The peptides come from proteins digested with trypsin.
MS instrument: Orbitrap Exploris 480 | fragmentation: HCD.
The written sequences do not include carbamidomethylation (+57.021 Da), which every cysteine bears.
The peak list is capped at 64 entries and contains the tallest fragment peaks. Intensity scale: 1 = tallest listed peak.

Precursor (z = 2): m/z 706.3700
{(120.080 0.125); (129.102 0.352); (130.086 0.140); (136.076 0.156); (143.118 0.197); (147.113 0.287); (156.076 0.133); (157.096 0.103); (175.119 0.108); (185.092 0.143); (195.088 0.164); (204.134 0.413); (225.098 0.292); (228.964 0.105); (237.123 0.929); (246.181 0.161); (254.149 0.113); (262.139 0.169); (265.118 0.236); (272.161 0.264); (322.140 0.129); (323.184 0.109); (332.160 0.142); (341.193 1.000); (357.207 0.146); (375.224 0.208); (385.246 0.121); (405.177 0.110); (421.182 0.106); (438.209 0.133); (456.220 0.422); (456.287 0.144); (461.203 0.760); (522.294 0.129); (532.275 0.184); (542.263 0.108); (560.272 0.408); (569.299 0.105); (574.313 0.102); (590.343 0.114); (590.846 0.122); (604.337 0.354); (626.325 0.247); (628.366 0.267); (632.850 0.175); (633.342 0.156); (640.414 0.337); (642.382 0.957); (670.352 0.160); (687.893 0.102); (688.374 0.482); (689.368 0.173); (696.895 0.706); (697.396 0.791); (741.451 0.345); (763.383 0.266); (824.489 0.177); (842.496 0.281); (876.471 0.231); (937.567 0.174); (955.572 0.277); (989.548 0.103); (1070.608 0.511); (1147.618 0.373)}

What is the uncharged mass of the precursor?
1410.725 Da, obtained as 2 × (m/z − 1.00728).

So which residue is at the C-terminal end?
K (lysine).

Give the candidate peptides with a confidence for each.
{"TYGTILHHNLDK": "99%"}

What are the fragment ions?
a2 (237.123), y10 (1147.618), y1-H2O (129.102), y1 (147.113), y6 (763.383), internal-GTI (272.161), y5 (626.325), b2 (265.118), y7 (876.471), y3 (375.224), y2 (262.139), Imm-Y (136.076), y3-H2O (357.207), y1-NH3 (130.086), b3 (322.140), internal-GTIL (385.246), internal-GTI-H2O (254.149), b4-H2O (405.177), y8 (989.548), y10++ (574.313)

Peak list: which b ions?
b2 and b3.

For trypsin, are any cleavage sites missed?
Missed sites: 0.